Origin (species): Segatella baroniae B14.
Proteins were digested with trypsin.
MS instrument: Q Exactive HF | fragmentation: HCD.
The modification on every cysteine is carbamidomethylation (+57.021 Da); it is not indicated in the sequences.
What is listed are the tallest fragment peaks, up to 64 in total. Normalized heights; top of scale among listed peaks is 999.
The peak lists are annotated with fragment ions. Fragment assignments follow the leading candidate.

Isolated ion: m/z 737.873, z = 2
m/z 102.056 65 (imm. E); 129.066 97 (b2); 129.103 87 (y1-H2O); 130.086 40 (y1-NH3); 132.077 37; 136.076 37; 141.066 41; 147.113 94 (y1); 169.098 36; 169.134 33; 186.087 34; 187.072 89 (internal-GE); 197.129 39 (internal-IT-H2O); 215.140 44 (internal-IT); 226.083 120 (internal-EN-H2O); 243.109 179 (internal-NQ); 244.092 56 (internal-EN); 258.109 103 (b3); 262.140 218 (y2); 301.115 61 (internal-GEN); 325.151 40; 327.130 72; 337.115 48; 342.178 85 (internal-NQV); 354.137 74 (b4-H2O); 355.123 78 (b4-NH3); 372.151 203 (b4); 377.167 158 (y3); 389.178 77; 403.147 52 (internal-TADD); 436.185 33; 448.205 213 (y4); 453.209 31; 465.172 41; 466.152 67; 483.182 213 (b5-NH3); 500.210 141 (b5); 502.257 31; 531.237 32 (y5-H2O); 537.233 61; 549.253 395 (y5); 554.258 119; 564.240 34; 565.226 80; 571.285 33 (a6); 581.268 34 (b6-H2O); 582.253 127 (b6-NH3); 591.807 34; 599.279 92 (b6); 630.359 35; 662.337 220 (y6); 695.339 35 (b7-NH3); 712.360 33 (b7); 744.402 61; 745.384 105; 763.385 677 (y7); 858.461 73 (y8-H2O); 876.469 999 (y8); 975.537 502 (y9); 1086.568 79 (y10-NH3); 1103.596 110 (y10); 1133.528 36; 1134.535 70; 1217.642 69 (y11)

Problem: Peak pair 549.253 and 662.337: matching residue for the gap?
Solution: Here the gap is 113.084, a match for leucine or isoleucine (L/I) with its residue mass of 113.084.

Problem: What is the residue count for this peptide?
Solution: 14 residues in total.

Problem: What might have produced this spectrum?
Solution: {"AGENQVITLTADDK": 0.99}

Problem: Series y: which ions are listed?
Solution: y1, y2, y3, y4, y5, y6, y7, y8, y9, y10 and y11.

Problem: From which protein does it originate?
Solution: Outer membrane protein (PBR_0332, D8DXY3), residues 89 to 102.

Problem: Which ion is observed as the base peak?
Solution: Ion: y8. m/z: 876.469. Corresponds to the last 8 residues (ITLTADDK), charge 1+.

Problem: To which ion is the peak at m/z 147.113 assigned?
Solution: The signal at m/z 147.113 is annotated y1: the last residue (K), charge 1+.